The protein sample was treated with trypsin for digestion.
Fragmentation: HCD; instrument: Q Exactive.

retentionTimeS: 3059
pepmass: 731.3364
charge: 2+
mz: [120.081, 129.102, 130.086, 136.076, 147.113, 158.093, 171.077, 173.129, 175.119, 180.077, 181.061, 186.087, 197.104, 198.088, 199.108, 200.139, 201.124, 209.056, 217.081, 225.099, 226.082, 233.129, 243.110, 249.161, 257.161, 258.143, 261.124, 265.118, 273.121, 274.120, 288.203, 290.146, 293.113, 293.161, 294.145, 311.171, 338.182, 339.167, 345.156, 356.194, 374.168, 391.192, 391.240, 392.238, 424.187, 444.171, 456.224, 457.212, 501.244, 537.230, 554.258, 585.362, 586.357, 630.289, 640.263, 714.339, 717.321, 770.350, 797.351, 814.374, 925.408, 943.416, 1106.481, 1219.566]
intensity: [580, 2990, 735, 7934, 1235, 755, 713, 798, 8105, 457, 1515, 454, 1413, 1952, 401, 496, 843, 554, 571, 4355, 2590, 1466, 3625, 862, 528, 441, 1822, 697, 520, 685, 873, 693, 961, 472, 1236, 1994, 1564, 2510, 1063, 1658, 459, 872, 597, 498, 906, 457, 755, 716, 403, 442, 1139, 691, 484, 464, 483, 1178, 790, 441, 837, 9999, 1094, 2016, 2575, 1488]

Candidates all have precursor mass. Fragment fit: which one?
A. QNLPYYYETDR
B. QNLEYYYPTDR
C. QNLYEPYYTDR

C (QNLYEPYYTDR). b and y ions that find a matching peak: 7 for A, 8 for B and 11 for C.

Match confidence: 99%
Peak annotations: y6 814.374; y1 175.119; imm Y 136.076; b2-H2O 225.099; b2 243.110; b2-NH3 226.082; y8 1106.481; b3-NH3 339.167; y7 943.416; PY internal 261.124; b3 356.194; b3-H2O 338.182; y9 1219.566; PY-CO internal 233.129; y4 554.258; y7-H2O 925.408; YE internal 293.113; PYY internal 424.187; y3 391.192; y6-NH3 797.351; y5 717.321; y1-NH3 158.093; YT internal 265.118; y2 290.146; TD internal 217.081; y2-NH3 273.121; PYYTD internal 640.263; b5-H2O 630.289; y3-NH3 374.168; y4-NH3 537.230; b4-H2O 501.244